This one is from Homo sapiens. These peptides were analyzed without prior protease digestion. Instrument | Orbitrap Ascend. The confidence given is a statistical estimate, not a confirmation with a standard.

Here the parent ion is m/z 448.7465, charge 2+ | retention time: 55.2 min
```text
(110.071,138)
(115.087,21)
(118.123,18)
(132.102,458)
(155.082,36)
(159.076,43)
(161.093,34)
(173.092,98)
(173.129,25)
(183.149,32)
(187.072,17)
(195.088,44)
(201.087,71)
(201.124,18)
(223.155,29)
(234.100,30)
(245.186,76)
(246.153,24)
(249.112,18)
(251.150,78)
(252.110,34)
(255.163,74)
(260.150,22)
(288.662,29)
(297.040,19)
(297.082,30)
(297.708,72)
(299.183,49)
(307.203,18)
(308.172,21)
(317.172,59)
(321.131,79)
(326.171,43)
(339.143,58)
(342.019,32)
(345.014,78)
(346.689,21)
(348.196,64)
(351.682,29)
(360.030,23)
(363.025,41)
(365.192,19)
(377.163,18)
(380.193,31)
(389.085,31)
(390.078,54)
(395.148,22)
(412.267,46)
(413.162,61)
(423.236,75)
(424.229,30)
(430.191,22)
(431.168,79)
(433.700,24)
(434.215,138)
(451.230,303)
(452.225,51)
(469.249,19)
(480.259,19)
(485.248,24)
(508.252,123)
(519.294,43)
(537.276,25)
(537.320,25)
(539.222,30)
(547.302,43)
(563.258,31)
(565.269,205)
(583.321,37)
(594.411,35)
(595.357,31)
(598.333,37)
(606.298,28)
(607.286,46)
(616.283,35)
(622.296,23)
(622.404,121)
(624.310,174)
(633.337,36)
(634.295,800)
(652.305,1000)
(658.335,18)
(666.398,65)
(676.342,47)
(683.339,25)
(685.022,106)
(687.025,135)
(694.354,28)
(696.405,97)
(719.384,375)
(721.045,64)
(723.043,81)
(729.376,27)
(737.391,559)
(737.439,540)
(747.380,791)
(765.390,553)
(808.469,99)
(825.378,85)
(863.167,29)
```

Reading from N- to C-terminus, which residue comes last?
That is leucine or isoleucine (L/I).

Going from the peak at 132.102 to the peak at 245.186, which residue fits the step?
Gap of 113.084 observed, consistent with residue mass 113.084 for leucine or isoleucine (L/I).

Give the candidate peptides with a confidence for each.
{"AEIHGGSLI": "99%"}

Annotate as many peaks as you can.
110.071: imm. H
132.102: y1
173.092: a2
173.129: internal SL-CO
195.088: internal HG
201.087: b2
201.124: internal SL
223.155: internal IH-CO
245.186: y2
251.150: internal IH
252.110: internal HGG
308.172: internal IHG
339.143: internal HGGS
365.192: internal IHGG
380.193: internal EIH
423.236: a4
451.230: b4
480.259: a5
508.252: b5
537.276: a6
565.269: b6
583.321: y6
624.310: a7
634.295: b7-H2O
652.305: b7
696.405: y7
737.391: a8
747.380: b8-H2O
765.390: b8

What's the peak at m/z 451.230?
For m/z 451.230, the assignment is b4: the first 4 residues (AEIH), charge 1+.

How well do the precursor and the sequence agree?
m/z (calc) = 448.7454; error = +2.4 ppm.